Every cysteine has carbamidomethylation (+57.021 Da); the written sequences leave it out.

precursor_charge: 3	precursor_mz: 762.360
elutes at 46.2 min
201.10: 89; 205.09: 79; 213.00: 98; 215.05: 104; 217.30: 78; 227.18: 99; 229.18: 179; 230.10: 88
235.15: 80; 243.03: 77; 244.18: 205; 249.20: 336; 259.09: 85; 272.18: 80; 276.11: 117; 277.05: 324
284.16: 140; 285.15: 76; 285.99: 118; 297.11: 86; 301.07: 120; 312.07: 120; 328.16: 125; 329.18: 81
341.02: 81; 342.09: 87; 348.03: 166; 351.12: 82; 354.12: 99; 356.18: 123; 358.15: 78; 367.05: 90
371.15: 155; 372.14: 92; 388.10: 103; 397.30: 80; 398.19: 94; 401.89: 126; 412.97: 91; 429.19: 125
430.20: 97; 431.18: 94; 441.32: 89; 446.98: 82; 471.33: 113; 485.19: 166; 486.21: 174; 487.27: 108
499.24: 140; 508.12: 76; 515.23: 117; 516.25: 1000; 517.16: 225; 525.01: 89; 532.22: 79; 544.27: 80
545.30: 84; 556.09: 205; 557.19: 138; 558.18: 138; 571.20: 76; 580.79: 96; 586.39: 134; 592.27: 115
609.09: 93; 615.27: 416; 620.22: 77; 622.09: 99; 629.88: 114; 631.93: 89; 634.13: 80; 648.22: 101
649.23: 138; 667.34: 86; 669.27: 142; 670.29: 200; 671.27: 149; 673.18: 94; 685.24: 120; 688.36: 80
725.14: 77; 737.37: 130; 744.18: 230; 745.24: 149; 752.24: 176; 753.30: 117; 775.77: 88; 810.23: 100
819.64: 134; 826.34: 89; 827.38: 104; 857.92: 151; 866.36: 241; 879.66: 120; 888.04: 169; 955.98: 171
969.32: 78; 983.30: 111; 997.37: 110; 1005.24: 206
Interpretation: IYAYHSYENFMNHVPMLR, 0.99
Modifications: none
Theoretical neutral mass: 2284.0558 Da
Backbone bonds with an ion: 12 of 17
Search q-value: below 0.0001
Protein match: Putative major teichoic acid biosynthesis protein C (tagC, P27622)
Taxon: Bacillus subtilis
Measured neutral mass: 2284.058 Da
Ions assigned: 249.20 -> a2, 277.05 -> b2, 348.03 -> b3, 516.25 -> y4, 517.16 -> y4 13C, 571.20 -> b9^2, 615.27 -> y5, 620.22 -> a5, 629.88 -> y10^2, 648.22 -> b5, 752.24 -> y6, 775.77 -> y12^2, 866.36 -> y7, 888.04 -> y14^2, 969.32 -> y15^2, 997.37 -> y8

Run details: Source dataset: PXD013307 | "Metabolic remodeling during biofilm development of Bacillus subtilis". The origin of the sample is Bacillus subtilis subsp. subtilis NCIB 3610 = ATCC 6051 = DSM 10. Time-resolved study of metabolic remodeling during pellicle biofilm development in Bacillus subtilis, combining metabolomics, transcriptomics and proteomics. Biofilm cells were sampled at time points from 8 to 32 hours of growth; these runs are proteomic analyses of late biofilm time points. Experimental condition: strain: NCIB 3610; material: pellicle biofilm cells; time: 32 h. Enzymatic digestion was performed using trypsin. Fragmentation type: HCD. Fragment m/z values are accurate only to about 0.5.